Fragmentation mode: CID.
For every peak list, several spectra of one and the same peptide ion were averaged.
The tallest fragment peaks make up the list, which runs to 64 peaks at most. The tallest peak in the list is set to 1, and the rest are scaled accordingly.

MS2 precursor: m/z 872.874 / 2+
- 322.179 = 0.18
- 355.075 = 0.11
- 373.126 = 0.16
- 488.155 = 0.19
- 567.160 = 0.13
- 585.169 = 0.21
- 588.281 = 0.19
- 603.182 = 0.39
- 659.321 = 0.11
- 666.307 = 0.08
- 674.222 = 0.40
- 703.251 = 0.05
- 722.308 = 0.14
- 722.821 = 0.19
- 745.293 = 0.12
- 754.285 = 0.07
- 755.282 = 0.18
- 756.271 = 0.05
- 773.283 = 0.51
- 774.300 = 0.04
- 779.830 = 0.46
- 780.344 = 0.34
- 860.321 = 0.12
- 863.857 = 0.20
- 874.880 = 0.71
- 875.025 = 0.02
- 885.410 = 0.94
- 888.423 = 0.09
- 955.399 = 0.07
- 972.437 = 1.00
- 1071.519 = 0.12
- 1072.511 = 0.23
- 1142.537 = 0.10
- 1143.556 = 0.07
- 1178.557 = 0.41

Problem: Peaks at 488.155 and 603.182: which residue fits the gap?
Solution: The gap is 115.027, which matches aspartate (D), residue mass 115.027.

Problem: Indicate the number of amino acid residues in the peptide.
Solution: 16 residues long.

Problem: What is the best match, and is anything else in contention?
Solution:
  ADDADDAVSPEAHEFR: confident, 99%

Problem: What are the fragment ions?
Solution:
322.179: y2
373.126: b4
488.155: b5
585.169: b6-H2O
588.281: y4
603.182: b6
659.321: y5
674.222: b7
703.251: b14-H2O²⁺
722.308: y13²⁺
722.821: y13²⁺ iso1
745.293: a8
755.282: b8-H2O
773.283: b8
774.300: b8 iso1
779.830: y14²⁺
780.344: y14²⁺ iso1
860.321: b9
863.857: precursor-H2O²⁺
885.410: y7
955.399: y8-NH3
972.437: y8
1071.519: y9
1142.537: y10
1143.556: y10 iso1